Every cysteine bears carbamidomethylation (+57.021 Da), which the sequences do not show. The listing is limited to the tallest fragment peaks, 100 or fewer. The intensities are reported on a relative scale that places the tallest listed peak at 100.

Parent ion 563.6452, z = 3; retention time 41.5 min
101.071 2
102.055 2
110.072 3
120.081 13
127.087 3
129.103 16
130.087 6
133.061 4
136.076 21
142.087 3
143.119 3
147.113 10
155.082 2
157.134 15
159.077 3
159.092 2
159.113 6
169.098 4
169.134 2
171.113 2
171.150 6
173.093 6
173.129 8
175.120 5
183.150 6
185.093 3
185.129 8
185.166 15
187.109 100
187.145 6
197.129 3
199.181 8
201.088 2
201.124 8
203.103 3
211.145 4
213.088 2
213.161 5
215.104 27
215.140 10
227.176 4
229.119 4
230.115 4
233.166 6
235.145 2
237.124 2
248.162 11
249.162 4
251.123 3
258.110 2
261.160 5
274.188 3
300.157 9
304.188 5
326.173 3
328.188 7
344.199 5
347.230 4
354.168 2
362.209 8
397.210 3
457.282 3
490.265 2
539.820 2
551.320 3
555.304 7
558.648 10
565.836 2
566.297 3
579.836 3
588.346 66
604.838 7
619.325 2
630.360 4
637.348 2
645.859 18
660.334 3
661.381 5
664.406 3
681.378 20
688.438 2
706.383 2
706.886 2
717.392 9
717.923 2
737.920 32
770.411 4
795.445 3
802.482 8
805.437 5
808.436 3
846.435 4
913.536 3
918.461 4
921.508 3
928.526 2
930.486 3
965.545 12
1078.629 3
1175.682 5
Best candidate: DVLADPIYNNKVVTK
Reliability: 50%
Not ruled out: DVLADPLYNNKVVTK, 50%
What each peak is for the first candidate: y1 147.113, y2 248.162, y3 347.230, y6 688.438, y7 802.482, y8 965.545, y9 1078.629, y9(2+) 539.820, y10 1175.682, y10(2+) 588.346, y11(2+) 645.859, y12(2+) 681.378, y13(2+) 737.920, b2 215.104, b3 328.188, y1-H2O 129.103, y1-NH3 130.087, y4-NH3(2+) 215.140, y10-NH3(2+) 579.836, y11-NH3(2+) 637.348, b7-H2O 706.383, a2 187.109, internal-LA-CO 157.134, internal-VT-CO 173.129, internal-PI-CO 183.150, internal-DP-CO 185.093, internal-LA 185.129, internal-VL-CO 185.166, internal-VT 201.124, internal-PI 211.145, internal-DP 213.088, internal-VL 213.161, internal-LAD 300.157, internal-DPI 326.173, internal-LADP 397.210, imm(Y) 136.076

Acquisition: The sample: organism: mouse cecal microbiota; treatment: 100% U-13C glucose labelling; medium: deoxygenated M9 medium with 0.3 g/L sodium thioglycolate; setting: anaerobic incubation. Enzymatic digestion was performed using trypsin. Spectra from Orbitrap Fusion Lumos, fragmentation method HCD.